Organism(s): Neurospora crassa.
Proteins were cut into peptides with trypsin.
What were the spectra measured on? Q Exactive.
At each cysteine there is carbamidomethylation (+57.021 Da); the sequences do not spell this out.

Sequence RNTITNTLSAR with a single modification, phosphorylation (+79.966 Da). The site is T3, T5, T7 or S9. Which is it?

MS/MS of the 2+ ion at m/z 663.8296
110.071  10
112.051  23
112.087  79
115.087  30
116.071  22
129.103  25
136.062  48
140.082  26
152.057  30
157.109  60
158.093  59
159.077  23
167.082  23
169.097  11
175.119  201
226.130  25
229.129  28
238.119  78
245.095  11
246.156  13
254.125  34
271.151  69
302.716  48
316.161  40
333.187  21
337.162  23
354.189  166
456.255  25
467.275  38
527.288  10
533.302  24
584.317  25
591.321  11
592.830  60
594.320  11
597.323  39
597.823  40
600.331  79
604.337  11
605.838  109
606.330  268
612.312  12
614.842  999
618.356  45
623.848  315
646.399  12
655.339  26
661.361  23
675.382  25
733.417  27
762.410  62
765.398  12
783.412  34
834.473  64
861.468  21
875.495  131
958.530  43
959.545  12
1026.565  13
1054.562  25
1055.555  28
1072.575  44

The modification sits at T3, so the peptide is RNT(ph)ITNTLSAR. A modification at T3 accounts for y7 at 762.410 and y8 at 875.495, whereas one at T5 does not. T3 accounts for y6 at 661.361, y7 at 762.410 and y8 at 875.495, which T7 cannot do. What is seen for y6 at 661.361, y7 at 762.410 and y8 at 875.495 fits T3 and does not fit S9.

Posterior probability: 99%
Matched peaks: 112.09 -> immonium R-NH3 | 157.11 -> y1-H2O | 158.09 -> y1-NH3 | 159.08 -> int. SA | 175.12 -> y1 | 229.13 -> y2-NH3 | 246.16 -> y2 | 254.13 -> b2-NH3 | 271.15 -> b2 | 316.16 -> y3-NH3 | 333.19 -> y3 | 354.19 -> b3-H3PO4 | 467.28 -> b4-H3PO4 | 614.84 -> precursor-H3PO4 2+ | 661.36 -> y6 | 762.41 -> y7 | 783.41 -> b7-H3PO4 | 875.50 -> y8 | 958.53 -> y9-H3PO4 | 1054.56 -> b10-H3PO4 | 1072.58 -> y10-H3PO4